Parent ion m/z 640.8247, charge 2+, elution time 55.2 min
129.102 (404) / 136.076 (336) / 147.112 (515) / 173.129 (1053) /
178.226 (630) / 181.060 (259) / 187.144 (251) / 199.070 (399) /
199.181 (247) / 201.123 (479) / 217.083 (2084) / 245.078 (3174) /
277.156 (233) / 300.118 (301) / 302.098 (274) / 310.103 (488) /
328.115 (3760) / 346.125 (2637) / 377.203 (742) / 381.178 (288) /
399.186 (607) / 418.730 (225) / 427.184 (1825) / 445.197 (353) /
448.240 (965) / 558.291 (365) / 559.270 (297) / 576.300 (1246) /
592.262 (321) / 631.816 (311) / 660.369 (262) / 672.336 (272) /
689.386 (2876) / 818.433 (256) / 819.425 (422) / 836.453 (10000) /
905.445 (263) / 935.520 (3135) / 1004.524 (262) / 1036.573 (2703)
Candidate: DETVFLQATEK (confidence 99%)
Modifications: none
Chemical formula: C56H89N13O21
Cleavages seen: 8 of 10
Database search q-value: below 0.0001
Measured neutral mass: 1279.635 Da
Order taken from the database: D1-E2, T9-E10
Fragment assignments: 836.453 (y7) | 328.115 (b3-H2O) | 245.078 (b2) | 935.520 (y8) | 689.386 (y6) | 1036.573 (y9) | 346.125 (b3) | 217.083 (a2) | 427.184 (b4-H2O) | 576.300 (y5) | 173.129 (internal TV-CO) | 448.240 (y4) | 377.203 (y3) | 147.112 (y1) | 201.123 (internal TV) | 819.425 (y7-NH3) | 129.102 (y1-H2O) | 558.291 (y5-H2O) | 445.197 (b4) | 592.262 (b5) | 631.816 (p-H2O++) | 559.270 (y5-NH3) | 418.730 (y7++)

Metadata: The proteins had been digested by trypsin. Mass spectrometer Orbitrap Fusion Lumos, fragmentation HCD.